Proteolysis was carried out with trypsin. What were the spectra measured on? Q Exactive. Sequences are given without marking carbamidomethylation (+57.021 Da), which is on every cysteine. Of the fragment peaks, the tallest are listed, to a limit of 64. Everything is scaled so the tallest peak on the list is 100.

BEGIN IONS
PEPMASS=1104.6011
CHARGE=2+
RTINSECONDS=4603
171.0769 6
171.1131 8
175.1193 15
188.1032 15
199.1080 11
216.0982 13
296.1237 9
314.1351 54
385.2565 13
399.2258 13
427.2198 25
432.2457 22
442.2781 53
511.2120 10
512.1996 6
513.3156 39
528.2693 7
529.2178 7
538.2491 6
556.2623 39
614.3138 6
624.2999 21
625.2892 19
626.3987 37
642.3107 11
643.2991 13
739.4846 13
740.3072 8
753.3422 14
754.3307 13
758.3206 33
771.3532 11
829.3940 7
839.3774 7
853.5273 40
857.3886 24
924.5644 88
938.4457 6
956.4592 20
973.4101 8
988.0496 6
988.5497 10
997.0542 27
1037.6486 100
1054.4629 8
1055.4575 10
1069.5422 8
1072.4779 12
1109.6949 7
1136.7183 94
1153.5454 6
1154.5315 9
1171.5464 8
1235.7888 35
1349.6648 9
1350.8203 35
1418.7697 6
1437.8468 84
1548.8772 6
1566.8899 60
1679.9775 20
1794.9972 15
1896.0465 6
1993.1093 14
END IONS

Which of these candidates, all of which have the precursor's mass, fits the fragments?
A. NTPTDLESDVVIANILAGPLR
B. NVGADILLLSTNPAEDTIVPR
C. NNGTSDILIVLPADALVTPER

The answer is A, NTPTDLESDVVIANILAGPLR.

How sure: 0.99
What each peak is: 171.1131 internal TP-CO; 175.1193 y1; 188.1032 a2; 199.1080 internal TP; 216.0982 b2; 296.1237 b3-NH3; 314.1351 internal PTD; 385.2565 y3; 427.2198 internal PTDL; 442.2781 y4; 511.2120 b5-H2O; 512.1996 b5-NH3; 513.3156 y5; 556.2623 internal PTDLE; 614.3138 a6; 624.2999 b6-H2O; 625.2892 b6-NH3; 626.3987 y6; 642.3107 b6; 643.2991 internal PTDLES; 739.4846 y7; 753.3422 b7-H2O; 754.3307 b7-NH3; 771.3532 b7; 853.5273 y8; 924.5644 y9; 973.4101 b9; 988.0496 y19-H2O^2+; 988.5497 y19-NH3^2+; 997.0542 y19^2+; 1037.6486 y10; 1054.4629 b10-H2O; 1055.4575 b10-NH3; 1072.4779 b10; 1136.7183 y11; 1153.5454 b11-H2O; 1154.5315 b11-NH3; 1171.5464 b11; 1235.7888 y12; 1350.8203 y13; 1437.8468 y14; 1548.8772 y15-H2O; 1566.8899 y15; 1679.9775 y16; 1794.9972 y17; 1896.0465 y18; 1993.1093 y19